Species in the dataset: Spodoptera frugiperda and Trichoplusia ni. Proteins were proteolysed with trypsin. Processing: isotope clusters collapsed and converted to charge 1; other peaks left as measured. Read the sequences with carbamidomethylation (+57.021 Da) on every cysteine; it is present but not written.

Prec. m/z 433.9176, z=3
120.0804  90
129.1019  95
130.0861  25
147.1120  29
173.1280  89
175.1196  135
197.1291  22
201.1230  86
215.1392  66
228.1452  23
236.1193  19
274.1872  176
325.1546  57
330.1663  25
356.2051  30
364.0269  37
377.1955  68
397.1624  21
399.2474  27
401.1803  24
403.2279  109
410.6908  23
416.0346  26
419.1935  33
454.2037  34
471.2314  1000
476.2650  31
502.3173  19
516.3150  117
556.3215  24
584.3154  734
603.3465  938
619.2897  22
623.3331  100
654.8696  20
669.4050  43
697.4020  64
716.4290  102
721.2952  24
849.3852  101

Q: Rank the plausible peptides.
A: {"RAQDLISLEVR": "very high"}

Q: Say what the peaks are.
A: 471.2314 [b_4+], 603.3465 [y_5+], 584.3154 [b_5+], 274.1872 [y_2+], 175.1196 [y_1+], 516.3150 [y_4+], 403.2279 [y_3+], 716.4290 [y_6+], 173.1280 [int. IS-CO], 201.1230 [int. IS], 697.4020 [b_6+], 669.4050 [a_6+], 454.2037 [b_4-NH3+], 356.2051 [b_3+], 330.1663 [int. SLE], 556.3215 [a_5+], 228.1452 [b_2+], 236.1193 [b_4++]

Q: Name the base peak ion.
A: For m/z 471.2314, the assignment is b_4+: the first 4 residues (RAQD), charge 1+.

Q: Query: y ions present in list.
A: y1, y2, y3, y4, y5 and y6.